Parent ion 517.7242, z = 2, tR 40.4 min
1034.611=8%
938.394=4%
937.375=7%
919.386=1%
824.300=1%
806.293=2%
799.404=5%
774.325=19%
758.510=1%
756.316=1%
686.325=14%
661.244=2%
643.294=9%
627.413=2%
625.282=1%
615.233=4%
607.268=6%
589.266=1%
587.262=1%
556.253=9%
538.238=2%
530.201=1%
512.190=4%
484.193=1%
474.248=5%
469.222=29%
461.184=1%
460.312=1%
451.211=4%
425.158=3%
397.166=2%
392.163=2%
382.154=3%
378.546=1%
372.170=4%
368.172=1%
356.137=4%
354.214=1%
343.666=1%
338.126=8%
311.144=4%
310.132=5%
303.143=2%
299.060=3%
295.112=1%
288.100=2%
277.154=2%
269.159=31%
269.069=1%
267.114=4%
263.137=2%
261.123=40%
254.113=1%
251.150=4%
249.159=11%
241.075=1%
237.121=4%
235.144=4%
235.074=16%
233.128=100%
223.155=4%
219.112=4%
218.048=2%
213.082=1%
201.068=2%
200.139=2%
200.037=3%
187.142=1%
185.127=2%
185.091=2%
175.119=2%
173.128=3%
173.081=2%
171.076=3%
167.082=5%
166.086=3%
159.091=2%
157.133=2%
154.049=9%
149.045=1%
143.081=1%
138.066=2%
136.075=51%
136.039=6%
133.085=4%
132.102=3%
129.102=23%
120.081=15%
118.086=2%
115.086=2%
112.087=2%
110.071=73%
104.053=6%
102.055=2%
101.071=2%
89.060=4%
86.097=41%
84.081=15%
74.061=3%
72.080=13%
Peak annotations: {"132.10": "y1 +I", "269.16": "y2 +H", "372.17": "y3 +C", "469.22": "y4 +P", "556.25": "y5 +S", "774.33": "y7 +MS", "261.12": "b2 +PY", "392.16": "b3 +M", "251.15": "y2-H2O", "451.21": "y4-H2O", "538.24": "y5-H2O", "756.32": "y7-H2O", "919.39": "y8-H2O", "461.18": "b4-H2O", "233.13": "a2", "167.08": "internal SP-H2O", "185.09": "internal SP", "201.07": "internal PC", "213.08": "internal CH-CO", "241.08": "internal CH", "267.11": "internal YM-CO", "288.10": "internal SPC", "295.11": "internal YM", "338.13": "internal PCH", "425.16": "internal SPCH", "86.10": "immonium L/I", "104.05": "immonium M", "110.07": "immonium H", "136.08": "immonium Y"}
Candidates:
#1 PYMSSPCHI (high, 99%)
Formula: C45H67N11O13S2
Protein match: Large ribosomal subunit protein uL22 (RPL17, P18621)
Organism: Homo sapiens
Order not fixed by the main ion series: P1-Y2

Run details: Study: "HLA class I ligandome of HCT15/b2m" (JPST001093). Sample organism: Homo sapiens. Undigested sample; no protease applied. The spectra were recorded on Q Exactive.